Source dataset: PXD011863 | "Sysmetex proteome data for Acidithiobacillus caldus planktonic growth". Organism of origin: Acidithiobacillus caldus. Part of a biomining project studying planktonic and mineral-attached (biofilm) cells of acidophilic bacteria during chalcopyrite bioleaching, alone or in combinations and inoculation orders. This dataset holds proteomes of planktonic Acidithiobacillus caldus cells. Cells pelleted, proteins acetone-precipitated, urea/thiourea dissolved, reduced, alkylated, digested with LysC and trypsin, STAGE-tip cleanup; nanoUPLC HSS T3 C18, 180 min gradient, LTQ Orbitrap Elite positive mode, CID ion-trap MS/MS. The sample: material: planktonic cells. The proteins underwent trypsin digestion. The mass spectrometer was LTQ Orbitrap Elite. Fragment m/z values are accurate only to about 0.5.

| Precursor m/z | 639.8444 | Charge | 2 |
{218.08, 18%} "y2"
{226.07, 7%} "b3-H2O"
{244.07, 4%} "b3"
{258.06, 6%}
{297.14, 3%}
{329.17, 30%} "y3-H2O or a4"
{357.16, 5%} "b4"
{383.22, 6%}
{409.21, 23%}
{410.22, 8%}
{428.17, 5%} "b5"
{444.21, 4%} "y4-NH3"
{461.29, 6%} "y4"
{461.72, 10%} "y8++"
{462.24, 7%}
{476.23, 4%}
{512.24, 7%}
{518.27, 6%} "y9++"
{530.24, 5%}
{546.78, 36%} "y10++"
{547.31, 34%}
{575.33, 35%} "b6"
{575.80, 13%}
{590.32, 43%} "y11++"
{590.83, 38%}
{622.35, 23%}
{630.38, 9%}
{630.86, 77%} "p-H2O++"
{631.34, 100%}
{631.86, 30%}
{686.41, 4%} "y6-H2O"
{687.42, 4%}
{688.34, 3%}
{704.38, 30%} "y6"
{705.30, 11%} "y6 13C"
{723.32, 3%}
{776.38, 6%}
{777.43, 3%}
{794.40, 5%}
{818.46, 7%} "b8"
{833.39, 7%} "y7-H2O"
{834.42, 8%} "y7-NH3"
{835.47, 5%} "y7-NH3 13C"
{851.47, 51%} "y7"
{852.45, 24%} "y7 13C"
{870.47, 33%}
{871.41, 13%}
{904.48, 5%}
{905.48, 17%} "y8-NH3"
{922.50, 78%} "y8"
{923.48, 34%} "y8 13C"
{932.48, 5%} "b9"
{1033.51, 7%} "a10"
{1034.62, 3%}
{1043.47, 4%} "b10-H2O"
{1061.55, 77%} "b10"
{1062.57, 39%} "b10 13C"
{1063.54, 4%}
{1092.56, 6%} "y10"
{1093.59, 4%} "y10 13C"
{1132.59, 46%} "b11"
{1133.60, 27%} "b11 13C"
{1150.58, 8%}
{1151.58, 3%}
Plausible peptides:
- VSGIAFSRNEAK (confidence 0.99)
Modified residues: none
Elemental formula: C55H91N17O18
Share of listed intensity explained: 66%
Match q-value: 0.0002
Observed mass: 1277.674 Da